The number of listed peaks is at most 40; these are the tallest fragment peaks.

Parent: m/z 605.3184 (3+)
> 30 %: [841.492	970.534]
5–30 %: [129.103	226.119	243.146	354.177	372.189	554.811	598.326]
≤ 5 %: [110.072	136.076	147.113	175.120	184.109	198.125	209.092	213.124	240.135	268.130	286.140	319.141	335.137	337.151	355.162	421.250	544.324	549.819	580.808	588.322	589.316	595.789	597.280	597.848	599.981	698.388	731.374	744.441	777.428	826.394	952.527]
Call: LREGLEKYGFEHHAK (prob. 0.60)
Precursor neutral mass: 1812.933 Da
Matched peaks: immonium H = 110.07 | y_1-H2O = 129.10 | immonium Y = 136.08 | y_1 = 147.11 | b_10-H2O(2+) = 588.32 | b_6 = 698.39

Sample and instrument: Organisms in this study: Nitratidesulfovibrio vulgaris str. Hildenborough and Methanococcus maripaludis S2. The digest was prepared with trypsin. Fragmentation was carried out by HCD, with Orbitrap Exploris 480 as the instrument.